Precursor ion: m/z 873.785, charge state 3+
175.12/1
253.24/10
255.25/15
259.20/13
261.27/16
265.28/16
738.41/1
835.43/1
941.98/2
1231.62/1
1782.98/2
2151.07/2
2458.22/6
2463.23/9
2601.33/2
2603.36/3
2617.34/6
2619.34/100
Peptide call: [+304.2071]-YAAQPDK[+304.2071]GTLEGSNC[+57.0215]PFR, probability 0.60; else other, probability 0.40
Measured neutral mass: 2618.333 Da
Explained peaks: 175.12 is y1, 738.41 is b4, 835.43 is y12²⁺, 1782.98 is b11, 2619.34 is precursor

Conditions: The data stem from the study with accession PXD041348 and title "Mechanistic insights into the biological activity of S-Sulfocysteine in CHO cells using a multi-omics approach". Derived from Cricetulus griseus. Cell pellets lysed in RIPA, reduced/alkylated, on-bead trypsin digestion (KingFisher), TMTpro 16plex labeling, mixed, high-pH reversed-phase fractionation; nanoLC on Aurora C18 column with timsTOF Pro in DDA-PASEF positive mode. Conditions of this sample: run type: fraction series; strain: CHO-K1 GS; material: cells; extract: tryptic peptides, high pH reversed-phase fraction; fraction: fraction 3. The digesting enzyme was trypsin. Spectra from timsTOF Pro.